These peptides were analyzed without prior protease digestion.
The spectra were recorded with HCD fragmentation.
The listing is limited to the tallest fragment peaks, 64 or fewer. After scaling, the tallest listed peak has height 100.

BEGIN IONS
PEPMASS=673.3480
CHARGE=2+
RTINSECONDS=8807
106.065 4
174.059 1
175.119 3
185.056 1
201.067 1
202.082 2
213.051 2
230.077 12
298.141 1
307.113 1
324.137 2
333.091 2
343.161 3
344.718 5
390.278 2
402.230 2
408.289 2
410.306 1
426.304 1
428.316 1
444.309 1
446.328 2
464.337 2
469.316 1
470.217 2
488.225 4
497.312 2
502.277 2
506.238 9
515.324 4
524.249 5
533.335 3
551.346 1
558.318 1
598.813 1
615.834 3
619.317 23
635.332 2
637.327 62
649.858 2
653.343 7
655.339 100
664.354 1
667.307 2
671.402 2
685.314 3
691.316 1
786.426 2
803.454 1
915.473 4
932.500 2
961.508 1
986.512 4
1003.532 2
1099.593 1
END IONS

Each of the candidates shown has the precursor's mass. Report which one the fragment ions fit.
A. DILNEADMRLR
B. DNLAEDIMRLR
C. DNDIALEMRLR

B: DNLAEDIMRLR. Matched b and y ions: 3 for A, 11 for B and 4 for C.

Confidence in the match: confident, 99%
What each peak is: {"y1": 175.119, "a2": 202.082, "b2-NH3": 213.051, "b2": 230.077, "b3": 343.161, "y5^2": 344.718, "y6^2": 402.230, "y3": 444.309, "y8^2": 502.277, "y4-NH3": 558.318, "y10^2": 615.834, "y5-NH3": 671.402, "y6-NH3": 786.426, "y6": 803.454, "y7-NH3": 915.473, "y7": 932.500, "y8-NH3": 986.512, "y8": 1003.532, "y9-NH3": 1099.593}